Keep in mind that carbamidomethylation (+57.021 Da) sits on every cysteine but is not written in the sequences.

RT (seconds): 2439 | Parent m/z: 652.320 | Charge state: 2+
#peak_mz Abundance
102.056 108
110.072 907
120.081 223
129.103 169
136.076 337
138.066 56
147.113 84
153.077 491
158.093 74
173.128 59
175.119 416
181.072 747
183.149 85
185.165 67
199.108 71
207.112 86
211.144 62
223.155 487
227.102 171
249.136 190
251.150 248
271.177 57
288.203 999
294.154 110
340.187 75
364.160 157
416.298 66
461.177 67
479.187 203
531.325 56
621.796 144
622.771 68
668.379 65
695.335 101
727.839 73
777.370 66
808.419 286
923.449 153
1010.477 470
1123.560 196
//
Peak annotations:
175.12 → y1
288.20 → y2
695.34 → y5
808.42 → y6
923.45 → y7
1010.48 → y8
1123.56 → y9
181.07 → b1
294.15 → b2
158.09 → y1-NH3
271.18 → y2-NH3
153.08 → a1
102.06 → E immonium
110.07 → H immonium
136.08 → Y immonium
Possible sequences: {"(carb)-HISDLYEDLR": "near certain, 99%"}
Modified residues: carbamylation on the N-terminus | Monoisotopic mass: 1302.6204 Da | Cleavages seen: 7 of 9 | Source protein: Plectin (PLEC, Q15149) | Residues: 199-208 | Organism: Homo sapiens | Order not fixed by the main ion series: Y6-D8

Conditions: The origin of the sample is Homo sapiens. Recorded for this sample: material: lung tissue; clinical group: lung squamous cell carcinoma tumor; method: label-free LC-MS/MS, Q Exactive, basic reversed-phase fractionation; fraction: bRPLC fraction 08. The enzyme used for digestion was trypsin. Precursor fragmentation: HCD.